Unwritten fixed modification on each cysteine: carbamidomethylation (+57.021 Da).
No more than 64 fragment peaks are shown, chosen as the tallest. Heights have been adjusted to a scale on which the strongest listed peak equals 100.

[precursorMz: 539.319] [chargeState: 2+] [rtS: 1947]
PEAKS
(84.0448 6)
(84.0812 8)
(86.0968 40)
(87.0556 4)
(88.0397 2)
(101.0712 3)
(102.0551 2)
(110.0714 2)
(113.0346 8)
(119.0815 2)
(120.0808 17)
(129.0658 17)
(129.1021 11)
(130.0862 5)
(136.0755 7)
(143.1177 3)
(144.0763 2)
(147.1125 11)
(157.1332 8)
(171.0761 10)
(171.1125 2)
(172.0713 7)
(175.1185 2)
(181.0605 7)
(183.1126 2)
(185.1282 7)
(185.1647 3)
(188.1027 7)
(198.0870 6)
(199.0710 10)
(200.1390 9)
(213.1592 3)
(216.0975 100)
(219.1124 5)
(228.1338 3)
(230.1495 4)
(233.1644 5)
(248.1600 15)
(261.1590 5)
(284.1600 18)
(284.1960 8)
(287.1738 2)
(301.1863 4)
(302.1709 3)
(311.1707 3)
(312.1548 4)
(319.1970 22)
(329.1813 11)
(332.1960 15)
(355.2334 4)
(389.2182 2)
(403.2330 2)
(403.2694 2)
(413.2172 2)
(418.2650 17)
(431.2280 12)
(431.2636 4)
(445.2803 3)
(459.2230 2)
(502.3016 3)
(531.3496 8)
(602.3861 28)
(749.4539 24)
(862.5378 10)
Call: TNLFAIVATK [0.99]
PTMs: none
Elemental formula: C50H84N12O14
Explained intensity: 79%
Cleavages seen: 8 of 9
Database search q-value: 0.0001
Source protein: cysteine-S-conjugate beta-lyase (COPRO5265_1490, B5Y668)
Residues: 273-282
Protein's organism: Coprothermobacter proteolyticus
Measured neutral mass: 1076.623 Da
Order not shown by the fragments: T1-N2
Peak labels: 147.1125 (y1); 248.1600 (y2); 319.1970 (y3); 418.2650 (y4); 531.3496 (y5); 602.3861 (y6); 749.4539 (y7); 862.5378 (y8); 216.0975 (b2); 329.1813 (b3); 129.1021 (y1-H2O); 130.0862 (y1-NH3); 230.1495 (y2-H2O); 302.1709 (y3-NH3); 198.0870 (b2-H2O); 199.0710 (b2-NH3); 311.1707 (b3-H2O); 312.1548 (b3-NH3); 459.2230 (b4-NH3); 188.1027 (a2); 301.1863 (a3); 143.1177 (internal VA-CO); 157.1332 (internal AI-CO); 171.1125 (internal VA); 185.1282 (internal AI); 185.1647 (internal IV-CO); 200.1390 (internal NL-CO); 213.1592 (internal IV); 219.1124 (internal FA); 228.1338 (internal NL); 233.1644 (internal LF-CO); 261.1590 (internal LF); 284.1960 (internal AIV); 332.1960 (internal LFA); 355.2334 (internal AIVA); 431.2636 (internal FAIV); 445.2803 (internal LFAI); 84.0812 (K-NH3 immonium); 86.0968 (L/I immonium); 87.0556 (N immonium); 120.0808 (F immonium)

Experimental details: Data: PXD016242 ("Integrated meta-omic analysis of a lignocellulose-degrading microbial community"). Recorded for this sample: organism: SEM1b microbial consortium (Ruminiclostridium thermocellum, Coprothermobacter proteolyticus, Methanothermobacter thermautotrophicus and others); material: cells from culture; medium: spruce cellulose medium; time: 13 h. Digestion enzyme: trypsin. Spectra from Q Exactive, fragmentation method HCD.